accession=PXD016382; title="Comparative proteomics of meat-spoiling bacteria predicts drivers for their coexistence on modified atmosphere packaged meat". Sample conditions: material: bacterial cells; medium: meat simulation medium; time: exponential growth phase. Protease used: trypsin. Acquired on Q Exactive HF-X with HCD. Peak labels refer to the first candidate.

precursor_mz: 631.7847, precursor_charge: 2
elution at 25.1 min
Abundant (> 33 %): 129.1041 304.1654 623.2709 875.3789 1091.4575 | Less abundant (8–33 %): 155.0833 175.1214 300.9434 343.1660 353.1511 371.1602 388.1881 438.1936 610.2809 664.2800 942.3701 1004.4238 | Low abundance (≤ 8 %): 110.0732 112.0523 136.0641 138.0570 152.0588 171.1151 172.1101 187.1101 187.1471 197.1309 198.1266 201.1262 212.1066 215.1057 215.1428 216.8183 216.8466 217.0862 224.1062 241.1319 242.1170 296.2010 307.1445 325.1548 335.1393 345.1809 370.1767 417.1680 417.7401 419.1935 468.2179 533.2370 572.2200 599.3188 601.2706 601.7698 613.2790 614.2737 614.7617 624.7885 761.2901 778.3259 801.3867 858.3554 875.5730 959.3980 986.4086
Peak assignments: b1+ (172.11), y1+ (175.12), int. PN (212.11), int. SE (217.09), b2-H2O+ (241.13), b2-NH3+ (242.12), y2+ (304.17), b3-H2O+ (370.18), b3-NH3+ (371.16), b3+ (388.19), y3+ (419.19), y7++ (438.19), b4-NH3+ (468.22), y4+ (533.24), int. PNMND (572.22), prec-NH3++ (623.27), y5+ (664.28), y6+ (778.33), y7-NH3+ (858.36), y7+ (875.38), b8-NH3+ (942.37), b8+ (959.40), y8-H2O+ (986.41), y8+ (1004.42), y9+ (1091.46)
Peptide matches:
* [Carbamyl]-KSEPNMNDER (highly likely, 90%)
Elemental formula: C48H79N17O21S
Calculated mass: 1261.5357 Da
Mass error: +15.1 ppm
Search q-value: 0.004
Precursor neutral mass: 1261.555 Da